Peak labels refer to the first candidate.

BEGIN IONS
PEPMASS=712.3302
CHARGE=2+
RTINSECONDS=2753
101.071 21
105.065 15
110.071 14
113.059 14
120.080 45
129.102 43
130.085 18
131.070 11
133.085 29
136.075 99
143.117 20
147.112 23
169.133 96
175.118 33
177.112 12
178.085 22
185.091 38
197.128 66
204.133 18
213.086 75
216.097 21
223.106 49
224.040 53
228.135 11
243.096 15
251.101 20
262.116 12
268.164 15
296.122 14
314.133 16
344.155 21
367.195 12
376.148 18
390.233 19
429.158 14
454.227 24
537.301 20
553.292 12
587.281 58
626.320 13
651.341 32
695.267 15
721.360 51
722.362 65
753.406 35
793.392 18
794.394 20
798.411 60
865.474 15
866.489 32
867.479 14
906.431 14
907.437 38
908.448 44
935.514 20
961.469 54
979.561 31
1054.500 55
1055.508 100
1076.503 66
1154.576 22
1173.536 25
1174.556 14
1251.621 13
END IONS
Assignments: 120.080 is imm(F); 129.102 is y1-H2O; 130.085 is y1-NH3; 136.075 is imm(Y); 147.112 is y1; 223.106 is a2; 251.101 is b2; 376.148 is int PDY; 390.233 is y4; 537.301 is y5; 587.281 is y10^2; 651.341 is y6; 798.411 is y7; 961.469 is y8; 1076.503 is y9; 1173.536 is y10
Peptide matches: {"YSPDYFNFGSVK": "99%"}
Calculated monoisotopic mass: 1422.6456 Da
Error: +0.2 ppm
Bond coverage: 8 of 11
Precursor neutral mass: 1422.646 Da
Residues the ladder does not order: Y1-S2, G9-V11

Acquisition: Proteins were proteolysed with trypsin. Instrument for these spectra: Q Exactive HF.